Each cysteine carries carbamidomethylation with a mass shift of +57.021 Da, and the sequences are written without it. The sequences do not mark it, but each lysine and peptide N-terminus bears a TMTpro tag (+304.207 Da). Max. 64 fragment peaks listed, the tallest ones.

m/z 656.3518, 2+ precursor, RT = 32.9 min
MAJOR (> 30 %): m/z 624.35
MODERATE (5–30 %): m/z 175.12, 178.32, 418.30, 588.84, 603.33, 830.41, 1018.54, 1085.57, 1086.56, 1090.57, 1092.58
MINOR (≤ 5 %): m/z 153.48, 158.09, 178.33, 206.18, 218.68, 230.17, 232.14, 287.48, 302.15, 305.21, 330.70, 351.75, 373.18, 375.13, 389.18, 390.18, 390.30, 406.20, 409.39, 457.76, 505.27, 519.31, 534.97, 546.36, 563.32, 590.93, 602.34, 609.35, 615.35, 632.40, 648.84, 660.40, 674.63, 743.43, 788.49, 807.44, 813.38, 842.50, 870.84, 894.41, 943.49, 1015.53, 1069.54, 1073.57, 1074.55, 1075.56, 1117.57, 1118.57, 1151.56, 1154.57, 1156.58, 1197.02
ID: IQNM[Oxidation]VSSGR 0.90
Formula: C47[13C]7H95N15[15N]2O18S | Calculated monoisotopic mass: 1310.6937 Da | Share of listed intensity explained: 47% | Backbone bonds with an ion: 7 of 8 | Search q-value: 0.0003 | Stretches of unproven order: none
Identified fragments: 158.09 y1-NH3, 175.12 y1, 232.14 y2, 302.15 y3-NH3, 305.21 cleaved tag, 389.18 y4-NH3, 390.30 a1, 406.20 y4, 418.30 b1, 505.27 y5, 546.36 b2, 624.35 precursor-CH4SO 2+, 632.40 a3, 660.40 b3, 743.43 b4-CH4SO, 807.44 b4, 830.41 y8-CH4SO, 842.50 b5-CH4SO, 894.41 y8

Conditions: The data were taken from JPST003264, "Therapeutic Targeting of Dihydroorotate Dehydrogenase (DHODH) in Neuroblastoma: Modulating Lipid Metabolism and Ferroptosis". Sample source (organism): Homo sapiens. The sample: strain: SK-N-BE(2)C; material: cells; medium: DMEM with 10% fetal bovine serum; mixed conditions: Regorafenib vs DMSO vehicle, DHODH shRNA knockdown vs LacZ control; fraction: fraction 7. Proteolysis: trypsin. The instrument was Orbitrap Fusion Lumos, and the fragmentation method was HCD.